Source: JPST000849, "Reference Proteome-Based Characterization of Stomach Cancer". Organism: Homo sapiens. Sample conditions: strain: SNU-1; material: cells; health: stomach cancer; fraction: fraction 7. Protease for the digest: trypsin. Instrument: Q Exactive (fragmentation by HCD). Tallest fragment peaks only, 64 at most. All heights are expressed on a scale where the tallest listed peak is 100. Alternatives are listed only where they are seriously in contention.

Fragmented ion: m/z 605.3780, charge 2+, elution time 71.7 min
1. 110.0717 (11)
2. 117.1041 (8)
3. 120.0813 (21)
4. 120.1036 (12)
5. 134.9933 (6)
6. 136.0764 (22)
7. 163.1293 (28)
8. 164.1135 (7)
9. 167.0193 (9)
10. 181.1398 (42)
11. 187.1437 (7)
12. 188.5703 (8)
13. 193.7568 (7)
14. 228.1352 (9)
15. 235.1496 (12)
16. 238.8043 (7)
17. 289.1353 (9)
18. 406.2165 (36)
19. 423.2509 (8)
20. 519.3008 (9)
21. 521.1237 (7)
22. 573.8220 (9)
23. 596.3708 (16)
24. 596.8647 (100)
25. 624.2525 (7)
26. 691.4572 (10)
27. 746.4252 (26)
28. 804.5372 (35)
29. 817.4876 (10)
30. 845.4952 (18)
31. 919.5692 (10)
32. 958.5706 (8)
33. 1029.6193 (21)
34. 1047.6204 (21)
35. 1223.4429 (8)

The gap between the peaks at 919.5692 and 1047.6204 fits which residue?
The difference is 128.0512, which corresponds to glutamine (Q), residue mass 128.0586.

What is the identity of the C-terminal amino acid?
R = arginine.

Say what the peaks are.
181.1398	y1 +R[+6.0201]
691.4572	y6
804.5372	y7 +L
919.5692	y8 +D
1047.6204	y9 +Q
406.2165	b3 +R[+6.0201]QD
519.3008	b4 +L
746.4252	b6 +LN
845.4952	b7 +V
423.2509	b7(2+)
958.5706	b8 +L
1029.6193	b9 +A
163.1293	y1-H2O
164.1135	y1-NH3
235.1496	y2-NH3
596.3708	prec-H2O(2+)
596.8647	prec-NH3(2+)
228.1352	internal LN

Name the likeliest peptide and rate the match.
R[+6.0201]QDLLNVLAR[+6.0201]
Estimated confidence: 99%

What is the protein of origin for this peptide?
PAT complex subunit CCDC47 (CCDC47, Q96A33), residues 227 to 236.